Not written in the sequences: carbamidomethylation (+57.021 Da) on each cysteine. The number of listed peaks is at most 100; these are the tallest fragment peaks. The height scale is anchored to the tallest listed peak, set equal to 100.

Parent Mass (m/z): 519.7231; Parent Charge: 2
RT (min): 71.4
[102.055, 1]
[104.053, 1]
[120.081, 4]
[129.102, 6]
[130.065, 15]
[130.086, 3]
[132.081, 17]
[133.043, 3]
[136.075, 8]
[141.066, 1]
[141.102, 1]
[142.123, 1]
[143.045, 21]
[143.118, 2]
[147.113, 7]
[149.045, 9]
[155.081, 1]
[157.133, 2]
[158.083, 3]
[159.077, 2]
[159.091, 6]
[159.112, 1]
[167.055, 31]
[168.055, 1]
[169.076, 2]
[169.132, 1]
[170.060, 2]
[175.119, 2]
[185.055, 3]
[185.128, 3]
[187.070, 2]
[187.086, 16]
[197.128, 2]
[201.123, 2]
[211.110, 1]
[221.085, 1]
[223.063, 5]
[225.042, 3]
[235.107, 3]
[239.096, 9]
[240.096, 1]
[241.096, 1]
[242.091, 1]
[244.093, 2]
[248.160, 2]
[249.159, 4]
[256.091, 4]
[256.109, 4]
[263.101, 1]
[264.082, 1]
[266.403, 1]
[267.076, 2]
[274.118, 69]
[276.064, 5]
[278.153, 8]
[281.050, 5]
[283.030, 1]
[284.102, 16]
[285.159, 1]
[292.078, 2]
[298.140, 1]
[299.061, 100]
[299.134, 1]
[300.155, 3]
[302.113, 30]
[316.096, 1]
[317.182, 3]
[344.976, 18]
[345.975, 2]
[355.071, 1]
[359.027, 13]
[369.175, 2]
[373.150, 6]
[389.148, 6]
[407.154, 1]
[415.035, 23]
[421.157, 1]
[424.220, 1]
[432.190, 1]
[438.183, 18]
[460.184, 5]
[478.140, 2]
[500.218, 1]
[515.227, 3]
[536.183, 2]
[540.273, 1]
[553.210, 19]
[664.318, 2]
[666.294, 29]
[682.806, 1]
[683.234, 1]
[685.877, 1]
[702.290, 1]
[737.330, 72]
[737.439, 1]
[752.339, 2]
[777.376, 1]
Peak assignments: 147.113: y1 +K | 278.153: y2 +M | 438.183: y3 +C | 553.210: y4 +D | 666.294: y5 +L | 737.330: y6 +A | 302.113: b2 +DW | 373.150: b3 +A | 129.102: y1-18 | 130.086: y1-17 | 421.157: y3-17 | 536.183: y4-17 | 284.102: b2-18 | 274.118: a2 | 157.133: AL-28 internal | 185.128: AL internal | 264.082: CM-28 internal | 276.064: DC internal | 292.078: CM internal | 300.155: ALD internal | 389.148: LDC internal | 460.184: ALDC internal | 104.053: immonium M | 133.043: immonium C(cam) | 159.091: immonium W
Proposed sequence: DWALDCMK
Conf.: secure, 99%
Mods: only the fixed ones
Chemical formula: C44H67N11O14S2
Theoretical neutral mass: 1037.4310 Da
Mass error: +0.6 ppm
Matched intensity: 45%
Backbone bonds with an ion: 6 of 7
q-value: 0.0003
Organism: Marchantia polymorpha
Order not shown by the fragments: D1-W2

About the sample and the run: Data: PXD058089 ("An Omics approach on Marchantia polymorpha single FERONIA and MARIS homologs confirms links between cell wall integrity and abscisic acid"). Origin (species): Marchantia polymorpha. Digested with trypsin. The mass spectrometer used was Q Exactive Plus, with HCD as the fragmentation method.